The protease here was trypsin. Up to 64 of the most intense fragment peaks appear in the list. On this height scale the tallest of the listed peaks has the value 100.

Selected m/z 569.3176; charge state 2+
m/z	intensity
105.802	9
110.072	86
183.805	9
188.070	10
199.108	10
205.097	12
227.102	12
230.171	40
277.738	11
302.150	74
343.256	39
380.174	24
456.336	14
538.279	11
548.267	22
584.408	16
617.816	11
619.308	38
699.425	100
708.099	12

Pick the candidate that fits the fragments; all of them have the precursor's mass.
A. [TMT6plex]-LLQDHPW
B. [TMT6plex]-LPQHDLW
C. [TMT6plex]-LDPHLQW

The answer is [TMT6plex]-LLQDHPW, option A. Ion types: b and y; matched: 5 for A, 2 for B and 2 for C.

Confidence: very high, 99%
Peak identities: {"110.072": "imm. H", "205.097": "y1", "230.171": "cleaved tag", "302.150": "y2", "343.256": "b1", "456.336": "b2", "699.425": "b4"}